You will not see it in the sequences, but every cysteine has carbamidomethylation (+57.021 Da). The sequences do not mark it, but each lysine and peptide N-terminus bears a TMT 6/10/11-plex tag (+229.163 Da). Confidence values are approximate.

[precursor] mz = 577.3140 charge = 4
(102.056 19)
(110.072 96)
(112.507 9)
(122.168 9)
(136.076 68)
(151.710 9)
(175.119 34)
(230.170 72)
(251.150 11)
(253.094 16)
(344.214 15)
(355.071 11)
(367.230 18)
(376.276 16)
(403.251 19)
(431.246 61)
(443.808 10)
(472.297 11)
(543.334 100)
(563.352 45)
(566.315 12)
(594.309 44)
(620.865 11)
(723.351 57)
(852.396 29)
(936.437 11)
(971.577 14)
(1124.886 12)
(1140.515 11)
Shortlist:
- NSYEETLDHLETLKR: tentative
- NSYEETLDHLETIKR: tentative
Mass alone cannot separate the I and L versions.
Precursor neutral mass: 2305.227 Da
Interpreted peaks (first sequence):
(102.056 19) [imm. E]
(110.072 96) [imm. H]
(112.507 9) [none]
(122.168 9) [none]
(136.076 68) [imm. Y]
(151.710 9) [none]
(175.119 34) [y1]
(230.170 72) [cleaved tag]
(251.150 11) [internal HL]
(253.094 16) [internal DH]
(344.214 15) [b1]
(355.071 11) [none]
(367.230 18) [none]
(376.276 16) [none]
(403.251 19) [a2]
(431.246 61) [b2]
(443.808 10) [none]
(472.297 11) [none]
(543.334 100) [none]
(563.352 45) [y7++]
(566.315 12) [a3]
(594.309 44) [b3]
(620.865 11) [y8++]
(723.351 57) [b4]
(852.396 29) [b5]
(936.437 11) [none]
(971.577 14) [none]
(1124.886 12) [none]
(1140.515 11) [none]

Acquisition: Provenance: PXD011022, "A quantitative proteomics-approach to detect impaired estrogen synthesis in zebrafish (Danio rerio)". Species: Danio rerio. Recorded for this sample: material: liver; time: 21 days exposure. Proteins were proteolysed with trypsin. Spectrometer: Q Exactive.